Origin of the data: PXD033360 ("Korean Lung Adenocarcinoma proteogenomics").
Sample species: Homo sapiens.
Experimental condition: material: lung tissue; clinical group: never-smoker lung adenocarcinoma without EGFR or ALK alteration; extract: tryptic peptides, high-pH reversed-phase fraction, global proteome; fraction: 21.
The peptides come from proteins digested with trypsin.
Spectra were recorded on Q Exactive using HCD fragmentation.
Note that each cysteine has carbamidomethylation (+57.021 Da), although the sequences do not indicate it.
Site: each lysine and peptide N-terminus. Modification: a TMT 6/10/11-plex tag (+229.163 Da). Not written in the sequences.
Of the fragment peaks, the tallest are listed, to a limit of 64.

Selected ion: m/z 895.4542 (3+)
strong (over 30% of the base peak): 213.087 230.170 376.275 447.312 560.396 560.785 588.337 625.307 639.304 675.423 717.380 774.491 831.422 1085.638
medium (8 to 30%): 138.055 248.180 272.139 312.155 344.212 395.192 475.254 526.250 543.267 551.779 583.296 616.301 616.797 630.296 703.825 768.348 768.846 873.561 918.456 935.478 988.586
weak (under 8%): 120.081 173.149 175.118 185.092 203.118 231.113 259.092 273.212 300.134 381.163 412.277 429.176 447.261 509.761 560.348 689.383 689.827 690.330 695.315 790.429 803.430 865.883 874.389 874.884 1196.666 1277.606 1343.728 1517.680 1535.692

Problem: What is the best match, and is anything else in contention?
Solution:
#1 NMIENSM[+15.9949]FEEEPDVVDLAK (90%)

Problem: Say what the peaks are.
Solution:
120.081: imm F
185.092: int. PD-CO
213.087: int. PD
230.170: intact tag
259.092: int. EE
312.155: int. PDV
344.212: b1
376.275: y1
447.261: a2
447.312: y2
475.254: b2
526.250: int. PDVVD
560.396: y3
588.337: b3
675.423: y4
689.383: a4
717.380: b4
774.491: y5
803.430: a5
831.422: b5
873.561: y6
918.456: b6
988.586: y7
1085.638: y8
1196.666: y9-H2O
1277.606: b9-CH4SO
1343.728: y10
1535.692: b11-CH4SO

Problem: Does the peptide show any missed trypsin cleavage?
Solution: No, none.